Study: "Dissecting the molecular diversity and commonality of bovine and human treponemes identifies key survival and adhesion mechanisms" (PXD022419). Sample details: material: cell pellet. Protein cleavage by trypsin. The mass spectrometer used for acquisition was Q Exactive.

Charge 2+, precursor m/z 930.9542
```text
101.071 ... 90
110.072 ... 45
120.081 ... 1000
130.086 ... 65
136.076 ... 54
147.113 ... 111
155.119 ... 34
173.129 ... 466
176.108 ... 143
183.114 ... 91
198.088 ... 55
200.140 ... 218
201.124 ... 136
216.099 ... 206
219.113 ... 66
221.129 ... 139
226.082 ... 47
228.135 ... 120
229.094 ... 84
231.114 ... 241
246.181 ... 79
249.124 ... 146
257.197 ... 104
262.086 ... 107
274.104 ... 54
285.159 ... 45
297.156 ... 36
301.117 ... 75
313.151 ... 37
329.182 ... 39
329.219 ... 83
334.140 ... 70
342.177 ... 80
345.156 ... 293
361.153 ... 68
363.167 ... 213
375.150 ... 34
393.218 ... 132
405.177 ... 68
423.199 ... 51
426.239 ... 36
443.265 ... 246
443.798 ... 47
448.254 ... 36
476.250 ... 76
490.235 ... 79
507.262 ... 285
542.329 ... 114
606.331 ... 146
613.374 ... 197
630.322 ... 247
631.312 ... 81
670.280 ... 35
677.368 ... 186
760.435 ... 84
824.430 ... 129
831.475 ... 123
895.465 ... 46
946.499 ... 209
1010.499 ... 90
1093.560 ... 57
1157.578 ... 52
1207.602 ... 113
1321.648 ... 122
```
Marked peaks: 147.113 = y1 +K, 246.181 = y2 +V, 393.218 = y3 +M(+15.99), 507.262 = y4 +N, 606.331 = y5 +V, 677.368 = y6 +A, 824.430 = y7 +F, 895.465 = y8 +A, 1010.499 = y9 +D, 1157.578 = y10 +F, 249.124 = b2 +FT, 363.167 = b3 +N, 476.250 = b4 +L, 130.086 = y1-NH3, 329.219 = y3-CH4SO, 443.265 = y4-CH4SO, 490.235 = y4-NH3, 542.329 = y5-CH4SO, 760.435 = y7-CH4SO, 831.475 = y8-CH4SO, 946.499 = y9-CH4SO, 1321.648 = y12-CH4SO, 231.114 = b2-H2O, 345.156 = b3-H2O, 221.129 = a2, 448.254 = a4, 198.088 = internal TN-H2O, 200.140 = internal NL-CO, 216.099 = internal TN, 219.113 = internal AF, 228.135 = internal NL, 229.094 = internal NN, 262.086 = internal NM(+15.99), 285.159 = internal AVN, 329.182 = internal TNL, 334.140 = internal FDA, 342.177 = internal NLN, 361.153 = internal VNM(+15.99), 405.177 = internal DAFA, 120.081 = imm. F
ID: FTNLNNFDAFAVNM(+15.99)VK, 0.99
Mods: oxidation on M14; Elemental formula: C84H125N21O25S; Calculated mass: 1859.8876 Da; Error: +3.3 ppm; Intensity explained: 71%; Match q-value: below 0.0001; Stretches of unproven order: F1-T2